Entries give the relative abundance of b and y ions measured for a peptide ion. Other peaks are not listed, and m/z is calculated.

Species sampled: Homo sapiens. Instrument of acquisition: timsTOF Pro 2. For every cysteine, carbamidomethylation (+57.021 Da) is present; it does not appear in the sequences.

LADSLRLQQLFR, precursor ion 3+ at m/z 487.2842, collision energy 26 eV
435.271 : 18% y3
480.791 : 15% y7²⁺
537.333 : 21% y8²⁺
563.330 : 11% y4
580.849 : 31% y9²⁺
638.362 : 100% y10²⁺
643.367 : 11% b11²⁺
656.373 : 14% b6
673.881 : 86% y11²⁺
691.389 : 11% y5
804.473 : 12% y6
1025.574 : 9% b9

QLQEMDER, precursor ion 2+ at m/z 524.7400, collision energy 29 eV
242.150 : 21% b2
304.162 : 36% y2
419.188 : 53% y3
499.251 : 27% b4
550.229 : 47% y4
679.272 : 100% y5
807.330 : 23% y6
920.414 : 22% y7

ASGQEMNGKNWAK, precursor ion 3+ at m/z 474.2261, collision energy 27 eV
404.229 : 51% y3
409.219 : 46% y7²⁺
474.740 : 34% y8²⁺
518.272 : 52% y4
539.261 : 55% y9²⁺
603.290 : 47% y10²⁺
631.801 : 100% y11²⁺
637.783 : 48% b12²⁺
646.367 : 42% y5
675.317 : 74% y12²⁺
703.389 : 38% y6
718.282 : 21% b7
817.432 : 39% y7
903.399 : 40% b9
948.472 : 21% y8
1017.442 : 40% b10
1077.515 : 18% y9

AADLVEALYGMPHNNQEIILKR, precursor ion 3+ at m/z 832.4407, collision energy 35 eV
371.193 : 46% b4
470.261 : 60% b5
599.304 : 33% b6
670.341 : 43% b7
681.386 : 24% y11²⁺
746.906 : 49% y12²⁺
771.509 : 33% y6
775.417 : 80% y13²⁺
783.425 : 18% b8
856.949 : 7% y14²⁺
913.491 : 28% y15²⁺
927.428 : 69% b17²⁺
946.488 : 16% b9
949.009 : 41% y16²⁺
1003.509 : 38% b10
1013.531 : 100% y17²⁺
1177.120 : 46% y20²⁺

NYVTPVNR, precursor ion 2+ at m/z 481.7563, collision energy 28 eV
278.114 : 14% b2
289.162 : 3% y2
377.182 : 17% b3
388.230 : 6% y3
478.230 : 6% b4
485.283 : 64% y4
586.331 : 81% y5
685.399 : 100% y6
848.462 : 3% y7